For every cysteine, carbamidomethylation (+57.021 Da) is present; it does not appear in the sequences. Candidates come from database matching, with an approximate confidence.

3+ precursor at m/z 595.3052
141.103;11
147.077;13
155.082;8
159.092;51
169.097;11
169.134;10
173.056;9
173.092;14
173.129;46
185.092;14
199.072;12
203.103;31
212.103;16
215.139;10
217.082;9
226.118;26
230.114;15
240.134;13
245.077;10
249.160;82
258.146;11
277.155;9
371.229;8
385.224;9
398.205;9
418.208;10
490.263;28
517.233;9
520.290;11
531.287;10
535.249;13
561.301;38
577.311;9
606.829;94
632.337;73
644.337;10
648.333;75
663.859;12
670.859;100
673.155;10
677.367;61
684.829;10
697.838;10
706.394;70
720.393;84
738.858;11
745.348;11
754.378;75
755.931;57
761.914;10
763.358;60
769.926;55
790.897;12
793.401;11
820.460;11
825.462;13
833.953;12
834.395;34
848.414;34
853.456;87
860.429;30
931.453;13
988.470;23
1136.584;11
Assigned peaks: {"y4": 490.26, "y5": 561.30, "y6": 648.33, "y7": 763.36, "y8": 834.40, "y9": 931.45, "y10": 988.47, "y14++": 754.38, "b2": 277.16, "b4": 520.29, "b7": 853.46, "b10": 1136.58, "y3-H2O": 385.22, "y7-H2O": 745.35, "a2": 249.16, "a7": 825.46, "int GPA": 226.12}
Assignment: YISRIYGPADSASRDL (confidence 99%)
Calculated mass: 1782.8901 Da | Cleavages seen: 9 of 15 | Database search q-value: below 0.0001 | Protein match: Plexin domain-containing protein 2 (Plxdc2, Q9DC11) | Organism: Mus musculus | Measured neutral mass: 1782.894 Da | Residues whose order the peaks leave open: Y1-I2, S3-R4, I5-Y6, S13-L16

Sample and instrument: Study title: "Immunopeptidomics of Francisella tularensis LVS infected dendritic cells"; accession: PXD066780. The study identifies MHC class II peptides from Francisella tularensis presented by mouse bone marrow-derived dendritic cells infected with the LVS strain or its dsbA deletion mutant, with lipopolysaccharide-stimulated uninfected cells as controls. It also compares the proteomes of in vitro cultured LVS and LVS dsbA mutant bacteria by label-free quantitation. Was there a digestion step? No, the peptides were measured without protease treatment. Measured on Q Exactive.